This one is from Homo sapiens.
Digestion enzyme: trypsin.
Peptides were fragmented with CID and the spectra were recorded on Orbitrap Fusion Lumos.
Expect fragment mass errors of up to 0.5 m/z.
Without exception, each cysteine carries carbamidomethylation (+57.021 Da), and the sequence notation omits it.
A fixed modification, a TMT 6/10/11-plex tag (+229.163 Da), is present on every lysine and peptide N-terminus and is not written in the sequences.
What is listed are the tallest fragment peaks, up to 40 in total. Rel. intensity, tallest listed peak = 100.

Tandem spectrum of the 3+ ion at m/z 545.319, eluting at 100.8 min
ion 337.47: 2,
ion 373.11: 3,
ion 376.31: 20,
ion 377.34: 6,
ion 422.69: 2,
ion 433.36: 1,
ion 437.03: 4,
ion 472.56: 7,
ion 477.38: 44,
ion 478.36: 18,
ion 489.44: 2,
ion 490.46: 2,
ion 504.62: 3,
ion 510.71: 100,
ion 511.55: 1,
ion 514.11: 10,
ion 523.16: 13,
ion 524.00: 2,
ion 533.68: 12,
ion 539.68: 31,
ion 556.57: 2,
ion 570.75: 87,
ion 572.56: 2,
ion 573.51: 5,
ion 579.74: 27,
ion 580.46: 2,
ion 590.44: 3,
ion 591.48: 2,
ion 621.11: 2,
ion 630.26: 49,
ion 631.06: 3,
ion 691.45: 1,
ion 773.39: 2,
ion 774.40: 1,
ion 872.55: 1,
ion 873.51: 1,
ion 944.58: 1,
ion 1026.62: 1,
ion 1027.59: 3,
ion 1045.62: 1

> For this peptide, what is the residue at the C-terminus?
Residue: lysine (K).

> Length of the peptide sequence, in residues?
Residue count: 11.

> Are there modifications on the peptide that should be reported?
No modification to report.

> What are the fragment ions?
376.31 [y1], 477.38 [y2], 590.44 [y3], 437.03 [b6^2], 472.56 [b7^2], 523.16 [b8^2], 579.74 [b9^2], 630.26 [b10^2], 573.51 [y3-NH3], 514.11 [b8-H2O^2], 570.75 [b9-H2O^2], 539.68 [parent-H2O^3], 377.34 [y1 isotope], 478.36 [y2 isotope]

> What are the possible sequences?
EADLDVATITK [firm, 99%]

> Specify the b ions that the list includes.
b6, b7, b8, b9 and b10.

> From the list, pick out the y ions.
y1, y2 and y3.

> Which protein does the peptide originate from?
Nuclear pore complex protein Nup107 (NUP107, P57740), residues 627 to 637.